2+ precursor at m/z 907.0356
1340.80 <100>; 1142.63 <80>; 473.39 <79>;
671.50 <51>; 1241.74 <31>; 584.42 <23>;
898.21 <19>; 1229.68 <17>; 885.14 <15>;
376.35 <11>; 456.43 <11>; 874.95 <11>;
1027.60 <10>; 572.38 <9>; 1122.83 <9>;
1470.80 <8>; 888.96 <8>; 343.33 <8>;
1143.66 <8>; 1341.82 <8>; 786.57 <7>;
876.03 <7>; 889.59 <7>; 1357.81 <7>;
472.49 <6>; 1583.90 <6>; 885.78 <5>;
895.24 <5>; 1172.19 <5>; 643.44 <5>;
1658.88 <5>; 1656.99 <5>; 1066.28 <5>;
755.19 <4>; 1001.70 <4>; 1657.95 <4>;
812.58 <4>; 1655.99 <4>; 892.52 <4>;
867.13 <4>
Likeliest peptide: (tmt)-LLQSPC(cam)VDVVPK(tmt) (secure)
Modifications: a TMT 6/10/11-plex tag on the N-terminus, carbamidomethylation on C6 and a TMT 6/10/11-plex tag on K12
Theoretical neutral mass: 1812.0585 Da
Error: -1.0 ppm
Intensity explained: 79%
Bonds covered: 8 of 11
Protein: Sodium-coupled neutral amino acid transporter 7 (Slc38a7, Q8BWH0)
Location: 25-36
Organism: Mus musculus
Precursor neutral mass: 1812.057 Da
Residues whose order the peaks leave open: S4-C6, D8-V9
Ion assignments: 1340.80 -> b10; 1142.63 -> y8 or b8; 473.39 -> y2; 671.50 -> y4 or b4; 1241.74 -> b9; 584.42 -> b3; 898.21 -> parent-H2O 2+; 1229.68 -> y9; 376.35 -> y1; 456.43 -> b2; 1027.60 -> b7; 572.38 -> y3; 1470.80 -> y11; 343.33 -> b1; 1341.82 -> b10 13C; 786.57 -> y5; 1357.81 -> y10; 885.78 -> y6; 643.44 -> a4

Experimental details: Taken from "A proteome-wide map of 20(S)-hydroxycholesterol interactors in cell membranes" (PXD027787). Organism: Mus musculus. Proteins were cut into peptides with trypsin. Fragment ions were generated by CID. MS2 resolution: low (0.5 m/z tolerance).